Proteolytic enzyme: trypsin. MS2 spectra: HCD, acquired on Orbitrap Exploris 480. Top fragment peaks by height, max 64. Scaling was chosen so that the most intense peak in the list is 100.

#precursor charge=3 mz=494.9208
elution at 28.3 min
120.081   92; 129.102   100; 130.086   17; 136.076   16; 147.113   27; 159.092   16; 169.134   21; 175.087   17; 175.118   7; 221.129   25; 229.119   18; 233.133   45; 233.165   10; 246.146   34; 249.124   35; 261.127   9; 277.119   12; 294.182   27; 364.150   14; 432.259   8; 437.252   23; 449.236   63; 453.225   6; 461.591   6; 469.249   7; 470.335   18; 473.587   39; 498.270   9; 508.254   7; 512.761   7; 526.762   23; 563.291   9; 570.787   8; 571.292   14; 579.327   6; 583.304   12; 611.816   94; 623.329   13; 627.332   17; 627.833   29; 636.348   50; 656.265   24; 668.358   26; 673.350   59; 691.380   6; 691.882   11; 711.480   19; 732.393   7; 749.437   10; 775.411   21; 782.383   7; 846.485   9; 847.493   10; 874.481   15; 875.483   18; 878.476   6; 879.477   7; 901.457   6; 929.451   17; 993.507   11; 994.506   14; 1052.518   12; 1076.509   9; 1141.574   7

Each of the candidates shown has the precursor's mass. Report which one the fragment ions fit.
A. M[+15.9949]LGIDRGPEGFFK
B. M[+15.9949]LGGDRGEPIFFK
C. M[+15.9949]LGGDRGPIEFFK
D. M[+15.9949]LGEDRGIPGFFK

M[+15.9949]LGIDRGPEGFFK, option A. Matched fragment ions of the b and y series: 11 for A, 7 for B, 7 for C and 8 for D.

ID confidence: 0.99
Interpreted peaks: 120.081 is immonium F | 129.102 is y1-H2O | 130.086 is y1-NH3 | 147.113 is y1 | 221.129 is y3 2+ | 233.133 is a2 | 261.127 is b2 | 294.182 is y2 | 469.249 is y8 2+ | 473.587 is precursor-CH4SO 3+ | 498.270 is y4 | 526.762 is y9 2+ | 583.304 is y10 2+ | 611.816 is y11 2+ | 668.358 is y12 2+ | 1052.518 is y9
Apparently also in the isolation window: VKLFDELGFERK/3 at m/z 494.28, with 432.259 is y3 | 579.327 is y4 | 636.348 is y5 | 732.393 is b6 | 878.476 is y7 | 993.507 is y8